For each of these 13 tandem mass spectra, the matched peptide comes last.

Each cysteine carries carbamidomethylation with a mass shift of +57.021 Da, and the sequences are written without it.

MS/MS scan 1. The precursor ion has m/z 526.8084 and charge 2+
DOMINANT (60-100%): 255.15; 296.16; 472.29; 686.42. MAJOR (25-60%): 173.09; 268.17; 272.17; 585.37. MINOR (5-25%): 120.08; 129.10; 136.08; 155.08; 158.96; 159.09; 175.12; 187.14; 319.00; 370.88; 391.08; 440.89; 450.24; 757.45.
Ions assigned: 175.12 = y1 | 272.17 = y2 | 472.29 = y4 | 585.37 = y5 | 686.42 = y6 | 757.45 = y7 | 296.16 = b3 | 255.15 = y2-NH3 | 450.24 = b5-H2O | 155.08 = a2 | 268.17 = a3 | 173.09 = internal AT
Call: (-17.03)-QALATISLPR (0.99)
Intensity explained: 77%
Source protein: Myeloperoxidase (Mpo, A0A0G2K1A2)
Measured neutral mass: 1051.602 Da
Order not shown by the fragments: Q1-L3, S7-L8

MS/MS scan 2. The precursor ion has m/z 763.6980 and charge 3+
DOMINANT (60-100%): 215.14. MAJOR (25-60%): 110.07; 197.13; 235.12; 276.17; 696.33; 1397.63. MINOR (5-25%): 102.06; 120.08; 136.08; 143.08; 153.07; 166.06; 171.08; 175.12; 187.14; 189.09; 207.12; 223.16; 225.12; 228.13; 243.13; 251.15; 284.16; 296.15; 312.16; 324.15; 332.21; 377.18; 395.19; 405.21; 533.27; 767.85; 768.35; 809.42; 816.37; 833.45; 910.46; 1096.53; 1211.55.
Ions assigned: 175.12 = y1 | 276.17 = y2 | 405.21 = y3 | 533.27 = y4 | 696.33 = y5 | 809.42 = y6 | 910.46 = y7 | 1096.53 = y9 | 1211.55 = y10 | 1397.63 = y11 | 767.85 = y12^2+ | 816.37 = y13^2+ | 243.13 = b2 | 225.12 = b2-H2O | 312.16 = b3-H2O | 102.06 = a1 | 215.14 = a2 | 171.08 = internal ST-H2O | 189.09 = internal ST | 207.12 = internal PH-CO | 228.13 = internal LN | 235.12 = internal PH | 296.15 = internal HW-CO | 324.15 = internal HW | 110.07 = immonium H | 136.08 = immonium Y | 768.35 = y12^2+ isotope
Call: ELSTLNPHWDGETLYQETR (0.99)
Intensity explained: 75%
Source protein: Lactoperoxidase (Lpo, A0ABK0KX43)
Measured neutral mass: 2288.072 Da
Order not shown by the fragments: E1-L2, S3-N6, G11-E12

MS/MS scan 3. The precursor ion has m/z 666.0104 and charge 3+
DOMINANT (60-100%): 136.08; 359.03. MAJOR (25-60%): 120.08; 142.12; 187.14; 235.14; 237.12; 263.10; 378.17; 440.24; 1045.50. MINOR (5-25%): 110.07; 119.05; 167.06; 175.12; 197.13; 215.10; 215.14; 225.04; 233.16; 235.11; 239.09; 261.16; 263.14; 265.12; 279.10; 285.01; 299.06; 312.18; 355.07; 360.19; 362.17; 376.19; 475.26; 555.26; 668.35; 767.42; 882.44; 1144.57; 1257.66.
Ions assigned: 175.12 = y1 | 312.18 = y2 | 440.24 = y3 | 555.26 = y4 | 668.35 = y5 | 767.42 = y6 | 882.44 = y7 | 1045.50 = y8 | 1144.57 = y9 | 1257.66 = y10 | 215.14 = b2 | 197.13 = b2-H2O | 360.19 = b3-H2O | 187.14 = a2 | 215.10 = internal VD | 233.16 = internal FL-CO | 235.11 = internal DF-CO | 235.14 = internal YV-CO | 237.12 = internal TY-CO | 261.16 = internal FL | 263.10 = internal DF | 263.14 = internal YV | 265.12 = internal TY | 279.10 = internal YD | 362.17 = internal VDF | 376.19 = internal DFL | 378.17 = internal YVD | 475.26 = internal VDFL | 110.07 = immonium H | 120.08 = immonium F | 136.08 = immonium Y
Call: ITYVDFLVYDVLDQHR (0.99)
Intensity explained: 81%
Measured neutral mass: 1995.009 Da
Order not shown by the fragments: I1-T2, Y3-F6

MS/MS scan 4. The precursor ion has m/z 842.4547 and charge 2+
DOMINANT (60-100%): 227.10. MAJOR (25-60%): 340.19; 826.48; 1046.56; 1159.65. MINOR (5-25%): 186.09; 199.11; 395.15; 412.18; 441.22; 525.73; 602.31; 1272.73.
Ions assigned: 826.48 = y7 | 1046.56 = y9 | 1159.65 = y10 | 1272.73 = y11 | 186.09 = b2 | 412.18 = b4 | 395.15 = b4-NH3 | 199.11 = internal PE-CO | 227.10 = internal PE | 340.19 = internal PEI
Call: ANPEILGYPLRPSEK (0.90)
Intensity explained: 89%
Source protein: Amine oxidase (Lao1, A6JZK6)
Measured neutral mass: 1682.895 Da
Order not shown by the fragments: A1-N2, P3-E4, G7-Y8, P9-K15

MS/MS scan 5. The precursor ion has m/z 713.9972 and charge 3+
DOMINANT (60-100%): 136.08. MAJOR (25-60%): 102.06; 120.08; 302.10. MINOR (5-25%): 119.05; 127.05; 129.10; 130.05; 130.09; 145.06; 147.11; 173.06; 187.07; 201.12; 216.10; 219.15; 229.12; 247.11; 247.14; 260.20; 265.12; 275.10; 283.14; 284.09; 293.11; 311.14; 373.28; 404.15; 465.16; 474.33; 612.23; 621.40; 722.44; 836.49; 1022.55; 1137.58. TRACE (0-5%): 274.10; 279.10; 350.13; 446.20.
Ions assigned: 147.11 = y1 | 260.20 = y2 | 373.28 = y3 | 474.33 = y4 | 621.40 = y5 | 722.44 = y6 | 836.49 = y7 | 1022.55 = y9 | 1137.58 = y10 | 173.06 = b2 | 302.10 = b3 | 465.16 = b4 | 612.23 = b5 | 129.10 = y1-H2O | 130.09 = y1-NH3 | 284.09 = b3-H2O | 145.06 = a2 | 274.10 = a3 | 187.07 = internal GE | 201.12 = internal VE-CO | 216.10 = internal NT | 219.15 = internal FV-CO | 229.12 = internal VE | 247.14 = internal FV | 265.12 = internal EY-CO | 275.10 = internal EY-H2O | 279.10 = internal YD | 283.14 = internal YF-CO | 293.11 = internal EY | 311.14 = internal YF | 350.13 = internal GEY | 102.06 = immonium E | 120.08 = immonium F | 136.08 = immonium Y
Call: DGEYFVEYDGENTFTILK (0.99)
Intensity explained: 92%
Measured neutral mass: 2138.970 Da
Order not shown by the fragments: D1-G2, V6-Y8, G10-E11

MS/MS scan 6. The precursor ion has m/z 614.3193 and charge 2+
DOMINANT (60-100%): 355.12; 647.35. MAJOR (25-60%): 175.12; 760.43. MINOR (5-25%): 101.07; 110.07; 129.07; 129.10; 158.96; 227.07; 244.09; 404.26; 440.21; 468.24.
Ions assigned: 175.12 = y1 | 404.26 = y3 | 647.35 = y6 | 760.43 = y7 | 227.07 = b2 | 355.12 = b3 | 129.07 = internal GA | 244.09 = internal DQ | 101.07 = immonium Q
Call: (-17.03)-QDQIIGADTKR (0.99)
Intensity explained: 85%
Measured neutral mass: 1226.624 Da
Order not shown by the fragments: Q1-D2, G6-D8, T9-K10

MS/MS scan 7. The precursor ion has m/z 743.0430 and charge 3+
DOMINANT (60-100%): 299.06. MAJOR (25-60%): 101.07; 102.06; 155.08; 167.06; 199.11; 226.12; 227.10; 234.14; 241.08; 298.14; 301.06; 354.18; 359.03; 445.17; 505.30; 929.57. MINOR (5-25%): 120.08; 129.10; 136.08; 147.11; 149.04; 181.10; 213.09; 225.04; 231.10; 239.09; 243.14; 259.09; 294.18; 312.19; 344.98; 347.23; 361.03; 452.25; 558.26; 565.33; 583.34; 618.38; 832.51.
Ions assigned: 147.11 = y1 | 234.14 = y2 | 347.23 = y3 | 505.30 = y5 | 618.38 = y6 | 832.51 = y8 | 929.57 = y9 | 259.09 = b2 | 129.10 = y1-H2O | 241.08 = b2-H2O | 102.06 = a1 | 231.10 = a2 | 226.12 = internal PGA | 294.18 = internal PTL-H2O | 298.14 = internal PEA | 312.19 = internal PTL | 354.18 = internal PGAQ | 445.17 = internal PEAM(+15.99) | 558.26 = internal PEAM(+15.99)L | 583.34 = internal PTLISA | 101.07 = immonium Q
Call: EEEPEAM(+15.99)LPGAQPTLISAISK (0.90)
Intensity explained: 50%
Source protein: Fatty acid synthase (Fasn, P12785)
Measured neutral mass: 2226.107 Da
Order not shown by the fragments: E3-Q12, T14-L15, S17-A18

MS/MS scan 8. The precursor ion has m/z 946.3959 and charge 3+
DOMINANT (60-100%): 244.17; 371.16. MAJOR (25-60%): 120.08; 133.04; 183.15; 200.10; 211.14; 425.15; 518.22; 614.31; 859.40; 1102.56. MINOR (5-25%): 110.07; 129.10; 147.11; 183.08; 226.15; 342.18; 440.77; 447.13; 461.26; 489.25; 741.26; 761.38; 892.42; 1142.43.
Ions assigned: 147.11 = y1 | 244.17 = y2 | 614.31 = y6 | 761.38 = y7 | 892.42 = y8 | 1102.56 = y10 | 200.10 = b2 | 741.26 = b6 | 1142.43 = b9 | 129.10 = y1-H2O | 226.15 = y2-H2O | 183.08 = b2-NH3 | 183.15 = internal PI-CO | 211.14 = internal PI | 342.18 = internal PIM | 371.16 = internal PTGD | 447.13 = internal GDNC | 489.25 = internal FPIM | 110.07 = immonium H | 120.08 = immonium F | 133.04 = immonium C(cam)
Call: AQCDEHCIQGDNCFPIMFPTGDPK (0.90)
Intensity explained: 82%
Source protein: Lactoperoxidase (Lpo, A0ABK0KX43)
Measured neutral mass: 2836.166 Da
Order not shown by the fragments: A1-Q2, C3-H6, C7-Q9, G10-F14, P15-I16, P19-D22

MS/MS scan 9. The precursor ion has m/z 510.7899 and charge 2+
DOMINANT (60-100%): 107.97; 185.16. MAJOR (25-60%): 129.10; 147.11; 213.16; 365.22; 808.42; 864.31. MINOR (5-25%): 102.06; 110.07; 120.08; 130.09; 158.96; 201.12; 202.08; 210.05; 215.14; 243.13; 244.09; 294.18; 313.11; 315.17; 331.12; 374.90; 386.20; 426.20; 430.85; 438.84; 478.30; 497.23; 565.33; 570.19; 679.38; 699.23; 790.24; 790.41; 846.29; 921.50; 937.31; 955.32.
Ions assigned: 147.11 = y1 | 294.18 = y2 | 365.22 = y3 | 478.30 = y4 | 565.33 = y5 | 679.38 = y6 | 808.42 = y7 | 921.50 = y8 | 213.16 = b2 | 129.10 = y1-H2O | 130.09 = y1-NH3 | 790.41 = y7-H2O | 185.16 = a2 | 201.12 = internal SL | 202.08 = internal NS | 215.14 = internal LE-CO | 243.13 = internal LE | 244.09 = internal EN | 313.11 = internal ENS-H2O | 315.17 = internal NSL | 331.12 = internal ENS | 386.20 = internal NSLA | 102.06 = immonium E | 120.08 = immonium F
Call: VLENSLAFK (0.99)
Intensity explained: 63%
Source protein: Alpha-2u globulin (Mup4l4, F7EMS3)
Measured neutral mass: 1019.565 Da
Order not shown by the fragments: none

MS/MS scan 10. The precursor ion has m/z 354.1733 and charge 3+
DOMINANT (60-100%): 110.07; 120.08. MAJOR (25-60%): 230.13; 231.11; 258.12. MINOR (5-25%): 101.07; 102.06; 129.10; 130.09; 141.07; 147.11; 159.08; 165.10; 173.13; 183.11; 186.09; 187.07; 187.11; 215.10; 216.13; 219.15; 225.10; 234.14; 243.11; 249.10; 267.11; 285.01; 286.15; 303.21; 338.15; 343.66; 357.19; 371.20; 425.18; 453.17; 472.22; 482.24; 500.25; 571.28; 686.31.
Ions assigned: 147.11 = y1 | 234.14 = y2 | 371.20 = y3 | 500.25 = y4 | 571.28 = y5 | 286.15 = y5^2+ | 686.31 = y6 | 343.66 = y6^2+ | 129.10 = y1-H2O | 130.09 = y1-NH3 | 216.13 = y2-H2O | 482.24 = y4-H2O | 258.12 = b2-H2O | 357.19 = b3-H2O | 472.22 = b4-H2O | 101.07 = a1 | 159.08 = internal DA-CO | 187.07 = internal DA | 187.11 = internal VD-CO | 215.10 = internal VD | 225.10 = internal HS | 249.10 = internal EH-H2O | 267.11 = internal EH | 338.15 = internal AEH | 425.18 = internal AEHS | 453.17 = internal DAEH | 102.06 = immonium E | 110.07 = immonium H | 120.08 = immonium F
Call: QFVDAEHSK (0.99)
Intensity explained: 75%
Source protein: Fatty acid synthase (Fasn, P12785)
Measured neutral mass: 1059.498 Da
Order not shown by the fragments: Q1-V3

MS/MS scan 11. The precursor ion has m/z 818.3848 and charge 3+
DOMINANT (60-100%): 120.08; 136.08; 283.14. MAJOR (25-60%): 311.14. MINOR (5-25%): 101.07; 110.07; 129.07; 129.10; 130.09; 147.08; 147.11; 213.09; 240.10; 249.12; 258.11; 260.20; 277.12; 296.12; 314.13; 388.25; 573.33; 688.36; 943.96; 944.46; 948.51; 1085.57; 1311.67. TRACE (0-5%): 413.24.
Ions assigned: 147.11 = y1 | 260.20 = y2 | 388.25 = y4 | 573.33 = y6 | 688.36 = y7 | 948.51 = y9 | 1085.57 = y10 | 1311.67 = y12 | 311.14 = b2 | 129.10 = y1-H2O | 130.09 = y1-NH3 | 283.14 = a2 | 129.07 = internal GA | 213.09 = internal PD | 240.10 = internal EQ-H2O | 249.12 = internal TF | 258.11 = internal EQ | 277.12 = internal FE | 296.12 = internal PDT-H2O | 314.13 = internal PDT | 101.07 = immonium Q | 110.07 = immonium H | 120.08 = immonium F | 136.08 = immonium Y
Call: YFEQPDTFNPEHFLDANGALK (0.90)
Intensity explained: 95%
Measured neutral mass: 2452.133 Da
Order not shown by the fragments: Y1-F2, E3-N9, P10-E11, F13-L14, A16-N17, G18-A19

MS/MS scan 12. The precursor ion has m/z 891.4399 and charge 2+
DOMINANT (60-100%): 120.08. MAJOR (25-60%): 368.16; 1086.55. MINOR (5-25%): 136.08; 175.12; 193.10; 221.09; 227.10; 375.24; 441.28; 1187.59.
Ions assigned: 175.12 = y1 | 375.24 = y3 | 1086.55 = y9 | 1187.59 = y10 | 221.09 = b2 | 368.16 = b3 | 193.10 = a2 | 227.10 = internal PE | 120.08 = immonium F | 136.08 = immonium Y
Call: GYFVQTPEELQDSLR (0.90)
Intensity explained: 96%
Measured neutral mass: 1780.865 Da
Order not shown by the fragments: G1-Y2, V4-Q5, P7-D12, S13-L14

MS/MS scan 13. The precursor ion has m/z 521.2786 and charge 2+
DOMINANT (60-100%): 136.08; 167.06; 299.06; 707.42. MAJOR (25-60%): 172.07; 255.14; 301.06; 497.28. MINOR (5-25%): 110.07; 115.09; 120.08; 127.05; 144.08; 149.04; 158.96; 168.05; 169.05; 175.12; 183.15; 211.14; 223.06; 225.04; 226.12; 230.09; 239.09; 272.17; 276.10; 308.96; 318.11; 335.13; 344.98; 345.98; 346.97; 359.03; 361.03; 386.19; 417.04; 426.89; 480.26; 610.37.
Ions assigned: 175.12 = y1 | 272.17 = y2 | 497.28 = y4 | 610.37 = y5 | 707.42 = y6 | 172.07 = b2 | 335.13 = b3 | 255.14 = y2-NH3 | 480.26 = y4-NH3 | 318.11 = b3-NH3 | 144.08 = a2 | 183.15 = internal PL-CO | 211.14 = internal PL | 226.12 = internal PQ | 136.08 = immonium Y
Call: NGYPLPQPR (0.99)
Intensity explained: 49%
Source protein: Lactoperoxidase (Lpo, A0ABK0KX43)
Measured neutral mass: 1040.543 Da
Order not shown by the fragments: N1-G2, P6-Q7

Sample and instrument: The biological material was derived from Rattus norvegicus. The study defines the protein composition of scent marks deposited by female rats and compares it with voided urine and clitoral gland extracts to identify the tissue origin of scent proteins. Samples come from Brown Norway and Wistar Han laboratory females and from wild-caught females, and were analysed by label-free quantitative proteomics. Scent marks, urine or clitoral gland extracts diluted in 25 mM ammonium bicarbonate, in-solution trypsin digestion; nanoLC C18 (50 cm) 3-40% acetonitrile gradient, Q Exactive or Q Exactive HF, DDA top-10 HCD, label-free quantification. The sample was digested using trypsin.